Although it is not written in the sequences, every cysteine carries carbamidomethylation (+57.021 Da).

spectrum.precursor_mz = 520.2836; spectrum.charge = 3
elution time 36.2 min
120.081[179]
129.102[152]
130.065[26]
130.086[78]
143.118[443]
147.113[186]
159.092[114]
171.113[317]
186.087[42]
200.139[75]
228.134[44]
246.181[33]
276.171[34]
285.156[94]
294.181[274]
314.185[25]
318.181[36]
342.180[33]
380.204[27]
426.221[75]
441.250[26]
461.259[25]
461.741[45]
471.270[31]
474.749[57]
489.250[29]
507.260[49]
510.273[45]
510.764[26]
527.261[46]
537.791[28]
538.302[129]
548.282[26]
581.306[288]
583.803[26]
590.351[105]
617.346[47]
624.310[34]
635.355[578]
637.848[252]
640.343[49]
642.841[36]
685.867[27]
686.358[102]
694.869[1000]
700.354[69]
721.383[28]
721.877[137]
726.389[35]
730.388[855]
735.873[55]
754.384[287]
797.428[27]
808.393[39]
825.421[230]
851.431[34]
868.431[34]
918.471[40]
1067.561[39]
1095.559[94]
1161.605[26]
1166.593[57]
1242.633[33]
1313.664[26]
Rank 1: VANLSRGPEPPFFK (confidence 0.99)
PTMs: none
Calculated monoisotopic mass: 1557.8304 Da
Matched intensity: 74%
Bond coverage: 11 of 13
Neutral mass: 1557.829 Da
Assigned peaks:
147.113,y1
294.181,y2
441.250,y3
538.302,y4
635.355,y5
318.181,y5++
918.471,y8
537.791,y9++
1161.605,y10
581.306,y10++
637.848,y11++
694.869,y12++
730.388,y13++
171.113,b2
285.156,b3
129.102,y1-H2O
130.086,y1-NH3
276.171,y2-H2O
685.867,y12-H2O++
686.358,y12-NH3++
721.383,y13-H2O++
721.877,y13-NH3++
143.118,a2
186.087,int(AN)
200.139,int(NL-CO)
228.134,int(NL)
342.180,int(PPF)
471.270,int(NLSR)
489.250,int(PPFF)
120.081,Imm-F

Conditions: Sample conditions: run type: standard. Fragmentation by HCD. No biological sample was used; the peptides were synthesised.